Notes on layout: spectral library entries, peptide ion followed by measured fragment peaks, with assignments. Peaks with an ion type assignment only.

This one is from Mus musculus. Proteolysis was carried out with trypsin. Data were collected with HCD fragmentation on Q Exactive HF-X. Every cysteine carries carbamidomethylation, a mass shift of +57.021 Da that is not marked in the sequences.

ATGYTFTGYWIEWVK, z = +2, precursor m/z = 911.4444
  102.055,14 [immonium E]
  120.081,30 [immonium F]
  129.102,63 [y1-H2O]
  136.076,100 [immonium Y]
  145.098,16 [a2]
  147.113,27 [y1]
  159.092,34 [immonium W]
  173.093,20 [b2]
  212.103,38 [b3-H2O]
  322.141,25 [TGY internal]
  432.264,27 [y3]
  476.217,14 [b5-H2O]
  561.307,27 [y4]
  674.388,15 [y5]
  860.466,22 [y6]
  1080.557,40 [y8]
  1181.602,48 [y9]
  1328.679,31 [y10]
  1429.719,31 [y11]
Match probability: 0.99